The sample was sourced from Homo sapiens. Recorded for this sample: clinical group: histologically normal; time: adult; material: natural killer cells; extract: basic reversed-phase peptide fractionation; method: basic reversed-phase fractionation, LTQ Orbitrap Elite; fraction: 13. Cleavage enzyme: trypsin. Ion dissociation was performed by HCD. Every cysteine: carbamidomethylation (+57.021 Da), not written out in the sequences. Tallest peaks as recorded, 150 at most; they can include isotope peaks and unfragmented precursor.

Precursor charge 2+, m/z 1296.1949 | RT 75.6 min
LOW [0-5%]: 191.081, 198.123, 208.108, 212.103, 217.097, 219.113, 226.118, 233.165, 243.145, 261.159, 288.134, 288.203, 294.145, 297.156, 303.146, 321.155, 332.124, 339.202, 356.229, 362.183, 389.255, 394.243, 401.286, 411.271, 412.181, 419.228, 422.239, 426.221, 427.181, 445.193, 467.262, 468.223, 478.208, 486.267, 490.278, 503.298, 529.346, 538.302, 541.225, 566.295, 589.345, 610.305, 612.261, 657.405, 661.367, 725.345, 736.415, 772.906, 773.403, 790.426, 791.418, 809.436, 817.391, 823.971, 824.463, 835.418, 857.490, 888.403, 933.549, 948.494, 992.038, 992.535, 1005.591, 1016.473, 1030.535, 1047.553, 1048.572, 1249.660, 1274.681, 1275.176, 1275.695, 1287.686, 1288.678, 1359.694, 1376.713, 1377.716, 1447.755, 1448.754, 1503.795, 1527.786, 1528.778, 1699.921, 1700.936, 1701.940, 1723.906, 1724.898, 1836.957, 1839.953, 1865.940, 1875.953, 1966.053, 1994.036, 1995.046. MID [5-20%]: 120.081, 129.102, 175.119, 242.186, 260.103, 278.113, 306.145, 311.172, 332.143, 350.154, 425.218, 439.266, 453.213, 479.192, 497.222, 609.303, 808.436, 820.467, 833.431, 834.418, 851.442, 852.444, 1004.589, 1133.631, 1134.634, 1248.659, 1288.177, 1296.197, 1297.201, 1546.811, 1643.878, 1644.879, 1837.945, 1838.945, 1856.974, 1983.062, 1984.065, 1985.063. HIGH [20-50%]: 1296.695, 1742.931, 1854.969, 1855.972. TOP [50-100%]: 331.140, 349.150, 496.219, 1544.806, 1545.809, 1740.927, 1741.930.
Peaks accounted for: y1 at 175.119, y2 at 288.203, y3 at 401.286, y4 at 529.346, y5 at 657.405, y6 at 820.467, y7 at 933.549, y8 at 1004.589, y9 at 1133.631, y10 at 1248.659, y11 at 1376.713, y12 at 1447.755, y13 at 1544.806, y13^2 at 772.906, y14 at 1643.878, y15 at 1740.927, y16 at 1854.969, y17 at 1983.062, y17^2 at 992.038, y18^2 at 1048.572, b1 at 191.081, b2 at 278.113, b3 at 349.150, b4 at 496.219, b5 at 609.303, b7 at 851.442, b8 at 948.494, b9 at 1047.553, y11-17 at 1359.694, y13-17 at 1527.786, y15-17 at 1723.906, y16-18 at 1836.957, y16-17 at 1837.945, y17-17 at 1966.053, b2-18 at 260.103, b3-18 at 331.140, b4-18 at 478.208, b7-18 at 833.431, b7-17 at 834.418, b9-17 at 1030.535, a3 at 321.155, a4 at 468.223, int NP at 212.103, int AF at 219.113, int FI-28 at 233.165, int IK at 242.186, int KN at 243.145, int FI at 261.159, int SAF-18 at 288.134, int PAQ at 297.156, int SAF at 306.145, int NPV at 311.172, int IKN at 356.229, int FIK at 389.255, int PAQD at 412.181, int SAFI at 419.228, int KNPV at 439.266, int FIKN at 503.298, int PAQDE at 541.225, int PAQDEA at 612.261, imm(F) at 120.081, b3-18+i at 332.143, b3+i at 350.154, b4+i at 497.222, b5+i at 610.305, y13^2+i at 773.403, b7-17+i at 835.418, b7+i at 852.444, y17^2+i at 992.535, y8+i at 1005.591, y9+i at 1134.634, y10+i at 1249.660, y11+i at 1377.716, y12+i at 1448.754, y13-17+i at 1528.778, y13+i at 1545.809, y13+2i at 1546.811, y14+i at 1644.879, y15-17+i at 1724.898, y15+i at 1741.930, y15+2i at 1742.931, y16-17+i at 1838.945, y16-17+2i at 1839.953, y16+i at 1855.972, y16+2i at 1856.974, y17+i at 1984.065, y17+2i at 1985.063
Rank 1: [Carbamyl]-FSAFIKNPVPAQDEALYQQLLR
Assignment confidence: 0.99
Mods: carbamylation on the N-terminus; Theoretical neutral mass: 2590.3544 Da; Intensity explained: 83%; Backbone bonds with an ion: 21 of 21; Protein match: Chloride intracellular channel protein 3 (CLIC3, O95833); Position in protein: 112-133; Taxon: Homo sapiens; Neutral mass: 2590.375 Da